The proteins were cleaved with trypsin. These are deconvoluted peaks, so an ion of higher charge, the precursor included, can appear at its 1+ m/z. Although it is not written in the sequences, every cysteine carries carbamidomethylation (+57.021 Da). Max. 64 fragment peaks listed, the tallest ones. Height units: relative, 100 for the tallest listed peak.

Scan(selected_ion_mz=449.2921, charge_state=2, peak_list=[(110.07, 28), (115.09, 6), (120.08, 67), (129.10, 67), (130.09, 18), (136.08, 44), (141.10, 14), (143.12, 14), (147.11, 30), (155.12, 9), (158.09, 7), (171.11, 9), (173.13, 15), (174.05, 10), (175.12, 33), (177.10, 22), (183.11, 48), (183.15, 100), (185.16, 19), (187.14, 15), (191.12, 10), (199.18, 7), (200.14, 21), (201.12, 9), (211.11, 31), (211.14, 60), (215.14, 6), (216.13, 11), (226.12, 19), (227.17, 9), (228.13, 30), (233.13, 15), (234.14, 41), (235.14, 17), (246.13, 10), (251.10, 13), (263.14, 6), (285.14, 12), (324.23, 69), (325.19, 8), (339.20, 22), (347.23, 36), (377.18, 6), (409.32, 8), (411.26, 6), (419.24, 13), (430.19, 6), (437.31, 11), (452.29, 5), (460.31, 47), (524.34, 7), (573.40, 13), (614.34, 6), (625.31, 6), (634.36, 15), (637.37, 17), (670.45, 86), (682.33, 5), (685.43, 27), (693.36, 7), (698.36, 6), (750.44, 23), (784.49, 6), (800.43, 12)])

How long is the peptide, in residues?
8 amino acid residues.

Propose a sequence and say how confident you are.
INPILLSK (prob. 0.99)

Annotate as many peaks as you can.
- y6, 670.45
- int PIL, 324.23
- y1-H2O, 129.10
- y4, 460.31
- y2, 234.14
- y3, 347.23
- b2-NH3, 211.11
- b2, 228.13
- y1, 147.11
- a2, 200.14
- y1-NH3, 130.09
- y5, 573.40
- int PILL, 437.31
- y2-H2O, 216.13
- b3, 325.19
- int PILLS, 524.34
- y7, 784.49

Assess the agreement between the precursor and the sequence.
Theoretical m/z 449.2920; mass error +0.2 ppm.